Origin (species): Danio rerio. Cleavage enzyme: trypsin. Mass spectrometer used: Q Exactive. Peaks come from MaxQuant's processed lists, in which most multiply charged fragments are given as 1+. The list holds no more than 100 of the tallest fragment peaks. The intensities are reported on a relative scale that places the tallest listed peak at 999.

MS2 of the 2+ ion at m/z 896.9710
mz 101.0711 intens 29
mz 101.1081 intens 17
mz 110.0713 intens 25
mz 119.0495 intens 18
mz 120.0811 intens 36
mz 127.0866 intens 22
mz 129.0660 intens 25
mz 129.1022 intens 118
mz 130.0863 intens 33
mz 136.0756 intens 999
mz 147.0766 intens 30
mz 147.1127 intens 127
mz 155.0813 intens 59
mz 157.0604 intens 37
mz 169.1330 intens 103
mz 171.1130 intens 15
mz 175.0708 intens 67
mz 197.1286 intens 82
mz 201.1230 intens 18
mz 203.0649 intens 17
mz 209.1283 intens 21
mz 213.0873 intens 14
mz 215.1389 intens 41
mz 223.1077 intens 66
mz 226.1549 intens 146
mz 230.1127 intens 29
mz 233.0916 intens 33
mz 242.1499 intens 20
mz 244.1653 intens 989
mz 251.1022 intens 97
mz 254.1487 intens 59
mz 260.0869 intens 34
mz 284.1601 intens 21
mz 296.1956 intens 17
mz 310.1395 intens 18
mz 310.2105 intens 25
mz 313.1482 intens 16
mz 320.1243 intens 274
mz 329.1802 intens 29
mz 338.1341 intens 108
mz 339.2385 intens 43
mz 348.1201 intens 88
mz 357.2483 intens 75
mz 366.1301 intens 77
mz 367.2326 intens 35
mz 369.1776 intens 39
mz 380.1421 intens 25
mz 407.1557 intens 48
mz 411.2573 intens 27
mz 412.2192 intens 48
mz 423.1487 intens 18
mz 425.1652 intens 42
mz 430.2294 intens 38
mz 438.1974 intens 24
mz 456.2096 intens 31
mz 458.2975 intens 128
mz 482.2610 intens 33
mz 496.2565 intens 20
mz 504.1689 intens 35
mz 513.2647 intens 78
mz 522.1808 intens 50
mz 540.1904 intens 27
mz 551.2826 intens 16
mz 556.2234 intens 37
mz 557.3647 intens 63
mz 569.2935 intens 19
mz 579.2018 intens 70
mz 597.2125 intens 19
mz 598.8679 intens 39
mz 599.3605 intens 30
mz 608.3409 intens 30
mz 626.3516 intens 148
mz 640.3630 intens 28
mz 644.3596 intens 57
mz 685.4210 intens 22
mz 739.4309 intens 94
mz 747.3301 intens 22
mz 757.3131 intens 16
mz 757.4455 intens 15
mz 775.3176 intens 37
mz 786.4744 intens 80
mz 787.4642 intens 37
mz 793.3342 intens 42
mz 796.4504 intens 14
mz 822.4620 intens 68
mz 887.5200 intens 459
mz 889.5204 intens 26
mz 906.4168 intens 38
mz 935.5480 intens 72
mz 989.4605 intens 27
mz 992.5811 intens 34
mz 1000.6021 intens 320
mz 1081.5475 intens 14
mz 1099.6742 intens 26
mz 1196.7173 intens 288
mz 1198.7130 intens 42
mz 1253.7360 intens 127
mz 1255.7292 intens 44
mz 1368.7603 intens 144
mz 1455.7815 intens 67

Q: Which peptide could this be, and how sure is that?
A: SSYSDGPVITTQVTIPK, secure

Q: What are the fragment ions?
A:
101.0711,Imm-Q
101.1081,Imm-K
127.0866,int(GP-CO)
129.1022,y1-H2O
130.0863,y1-NH3
136.0756,Imm-Y
147.0766,a2
147.1127,y1
155.0813,int(GP)
157.0604,b2-H2O
169.1330,int(PV-CO)
175.0708,b2
197.1286,int(PV)
201.1230,int(VT)
203.0649,int(SD)
215.1389,int(IT)
223.1077,int(SY-CO)
226.1549,y2-H2O
230.1127,int(TQ)
233.0916,int(SY-H2O)
244.1653,y2
251.1022,int(SY)
254.1487,int(GPV)
260.0869,int(SDG)
310.1395,a3
310.2105,int(PVI)
320.1243,b3-H2O
329.1802,int(TQV)
338.1341,b3
339.2385,y3-H2O
348.1201,int(YSD-H2O)
357.2483,y3
366.1301,int(YSD)
367.2326,int(GPVI)
369.1776,int(DGPV)
407.1557,b4-H2O
411.2573,int(PVIT)
423.1487,int(YSDG)
425.1652,b4
430.2294,int(TTQV)
458.2975,y4
522.1808,b5-H2O
540.1904,b5
557.3647,y5
579.2018,b6-H2O
597.2125,b6
598.8679,y11^2
640.3630,int(PVITTQ)
685.4210,y6
775.3176,b8-H2O
786.4744,y7
793.3342,b8
887.5200,y8
906.4168,b9
989.4605,b10-H2O
1000.6021,y9
1099.6742,y10
1196.7173,y11
1253.7360,y12
1368.7603,y13

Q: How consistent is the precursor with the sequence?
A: m/z (calc) = 896.9700; error = +1.1 ppm.

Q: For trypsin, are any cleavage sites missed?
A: There are none.